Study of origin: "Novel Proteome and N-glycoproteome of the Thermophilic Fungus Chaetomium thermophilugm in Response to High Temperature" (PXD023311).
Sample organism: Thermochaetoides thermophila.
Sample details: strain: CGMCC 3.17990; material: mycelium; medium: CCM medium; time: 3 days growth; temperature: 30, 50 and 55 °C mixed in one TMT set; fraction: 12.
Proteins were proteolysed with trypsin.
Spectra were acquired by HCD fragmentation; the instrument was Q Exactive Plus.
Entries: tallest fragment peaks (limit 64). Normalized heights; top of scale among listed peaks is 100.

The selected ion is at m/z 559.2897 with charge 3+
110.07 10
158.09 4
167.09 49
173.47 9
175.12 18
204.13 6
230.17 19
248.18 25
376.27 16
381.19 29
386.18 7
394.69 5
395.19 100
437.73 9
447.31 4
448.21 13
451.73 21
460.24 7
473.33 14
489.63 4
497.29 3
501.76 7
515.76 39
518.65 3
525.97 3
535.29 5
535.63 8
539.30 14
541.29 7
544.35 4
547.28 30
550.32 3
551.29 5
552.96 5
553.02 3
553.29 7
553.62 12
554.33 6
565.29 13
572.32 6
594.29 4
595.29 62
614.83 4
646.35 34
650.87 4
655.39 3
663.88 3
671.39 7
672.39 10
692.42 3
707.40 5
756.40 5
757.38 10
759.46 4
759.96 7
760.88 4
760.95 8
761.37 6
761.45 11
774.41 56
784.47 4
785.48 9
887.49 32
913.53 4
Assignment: [+229.1629]-SYDH[+57.0215]LQVVGSER (good, 90%)
Modified residues: a TMT 6/10/11-plex tag on the N-terminus and carbamidomethylation on H4
Error: -3.3 ppm
Explained intensity: 60%
Protein match: arginine--tRNA ligase (CTHT_0039930, G0S8Q1)
Position in protein: 596-607
Neutral mass: 1674.847 Da
Fragment ions:
110.07 → imm H
158.09 → y1-NH3
175.12 → y1
230.17 → tag ion
386.18 → b4-H2O^2
395.19 → b4^2
448.21 → y4
451.73 → b5^2
515.76 → b6^2
535.29 → int. H[+57.0215]LQV
541.29 → y9^2
547.28 → y5
553.29 → precursor-H2O^3
553.62 → precursor-H2O^3 iso1
565.29 → b7^2
595.29 → b3
614.83 → b8^2
646.35 → y6
756.40 → y7-H2O
757.38 → y7-NH3
774.41 → y7
887.49 → y8